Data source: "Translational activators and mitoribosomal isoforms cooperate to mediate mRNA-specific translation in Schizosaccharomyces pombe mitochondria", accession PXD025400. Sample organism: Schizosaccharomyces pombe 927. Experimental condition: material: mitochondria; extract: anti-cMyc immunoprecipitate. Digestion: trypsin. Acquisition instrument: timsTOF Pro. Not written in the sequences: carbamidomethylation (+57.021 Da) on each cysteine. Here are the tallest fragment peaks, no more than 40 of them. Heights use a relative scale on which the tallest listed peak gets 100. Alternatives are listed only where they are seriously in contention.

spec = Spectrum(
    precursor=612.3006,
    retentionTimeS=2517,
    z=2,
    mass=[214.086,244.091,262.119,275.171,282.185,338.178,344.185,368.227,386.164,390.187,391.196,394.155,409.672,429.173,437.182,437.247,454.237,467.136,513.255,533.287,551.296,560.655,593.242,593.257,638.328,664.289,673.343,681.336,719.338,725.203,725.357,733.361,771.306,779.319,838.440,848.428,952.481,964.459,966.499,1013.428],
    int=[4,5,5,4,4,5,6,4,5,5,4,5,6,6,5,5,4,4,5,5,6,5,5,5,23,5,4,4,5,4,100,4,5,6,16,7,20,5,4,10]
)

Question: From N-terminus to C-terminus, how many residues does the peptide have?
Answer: A total of 11 residues.

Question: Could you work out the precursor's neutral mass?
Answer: The value is 1222.587 Da, the product of (m/z − 1.00728) and 2.

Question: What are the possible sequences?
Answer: EAANISSNVYR (99%)

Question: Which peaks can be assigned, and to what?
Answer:
- y6, 725.36
- y5, 638.33
- y8, 952.48
- y7, 838.44
- y4, 551.30
- y3, 437.25
- y2, 338.18
- b4, 386.16

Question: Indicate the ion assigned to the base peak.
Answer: The annotation at m/z 725.357 is y6, which stands for the last 6 residues (SSNVYR), charge 1+.

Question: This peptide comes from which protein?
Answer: Intermediate cleaving peptidase 55 (icp55, Q10439), residues 245 to 255.